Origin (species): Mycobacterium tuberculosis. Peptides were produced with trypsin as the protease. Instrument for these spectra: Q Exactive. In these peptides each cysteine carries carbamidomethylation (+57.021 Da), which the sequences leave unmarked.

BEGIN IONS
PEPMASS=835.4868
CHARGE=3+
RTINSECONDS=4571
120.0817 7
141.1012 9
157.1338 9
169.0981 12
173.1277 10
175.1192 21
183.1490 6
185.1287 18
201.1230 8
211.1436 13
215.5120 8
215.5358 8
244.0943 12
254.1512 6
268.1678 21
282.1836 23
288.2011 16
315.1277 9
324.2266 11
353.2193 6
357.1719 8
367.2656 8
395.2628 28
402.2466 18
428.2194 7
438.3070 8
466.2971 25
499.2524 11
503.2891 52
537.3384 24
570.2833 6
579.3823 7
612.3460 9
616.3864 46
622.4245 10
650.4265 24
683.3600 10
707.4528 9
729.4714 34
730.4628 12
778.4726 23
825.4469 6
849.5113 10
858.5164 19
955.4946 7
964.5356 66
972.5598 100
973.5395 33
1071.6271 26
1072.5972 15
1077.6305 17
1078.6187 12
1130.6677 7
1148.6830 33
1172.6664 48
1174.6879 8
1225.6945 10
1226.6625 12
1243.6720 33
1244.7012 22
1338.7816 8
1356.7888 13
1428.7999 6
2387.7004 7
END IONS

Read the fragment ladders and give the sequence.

Precursor record: m/z 835.4868 | charge 3+ | neutral mass 2503.439 Da.

Beginning at water plus a proton (19.018), read the y ions from the C-terminus:
y1 175.1192: +156.1014 = R
y2 288.2011: +113.0819 = L/I
y3 402.2466: +114.0455 = N
y4 503.2891: +101.0425 = T
y5 616.3864: +113.0973 = L/I
y6 729.4714: +113.0850 = L/I
y7 858.5164: +129.0450 = E
y8 972.5598: +114.0434 = N
y9 1071.6271: +99.0673 = V
y10 1172.6664: +101.0393 = T
y12 1356.7888: +184.1224 = a gap that fits A + L/I (order open)
How far from the last y ion to MH+? 1147.66 = an unassigned stretch

The b ladder begins at 1.007 (a proton) and is read from the N-terminus:
b2 169.0981: +168.0908 = a gap that fits A + P (order open)
b3 282.1836: +113.0855 = L/I
b4 395.2628: +113.0792 = L/I
b5 466.2971: +71.0343 = A
b6 537.3384: +71.0413 = A
b7 650.4265: +113.0881 = L/I
b8 707.4528: +57.0263 = G
b9 778.4726: +71.0198 = A
b10 849.5113: +71.0387 = A
b11 964.5356: +115.0243 = D
b12 1077.6305: +113.0949 = L/I
b13 1148.6830: +71.0525 = A

Result: <gap 168.0908>LLAALGAADLA<gap 184.1224>TVNELLTNLR, incomplete where a mass is shown. Read L as L or I.

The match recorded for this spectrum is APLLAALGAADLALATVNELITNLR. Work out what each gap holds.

Gap 168.0908 -> AP (168.090)
Gap 184.1224 -> LA (184.121)
Total: 2503.437 Da calculated, 2503.439 Da from the precursor.

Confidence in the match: 0.99
Peak labels: 141.1012 (a2) | 157.1338 (internal-LA-CO) | 169.0981 (b2) | 173.1277 (internal-TV-CO) | 175.1192 (y1) | 183.1490 (internal-PL-CO) | 185.1287 (internal-LA) | 201.1230 (internal-TV) | 211.1436 (internal-PL) | 244.0943 (internal-NE) | 282.1836 (b3) | 288.2011 (y2) | 324.2266 (internal-PLL) | 395.2628 (b4) | 402.2466 (y3) | 438.3070 (a5) | 466.2971 (b5) | 503.2891 (y4) | 537.3384 (b6) | 616.3864 (y5) | 650.4265 (b7) | 707.4528 (b8) | 729.4714 (y6) | 778.4726 (b9) | 849.5113 (b10) | 858.5164 (y7) | 964.5356 (b11) | 972.5598 (y8) | 1071.6271 (y9) | 1077.6305 (b12) | 1130.6677 (b13-H2O) | 1148.6830 (b13) | 1172.6664 (y10) | 1225.6945 (y11-H2O) | 1226.6625 (y11-NH3) | 1338.7816 (y12-H2O) | 1356.7888 (y12)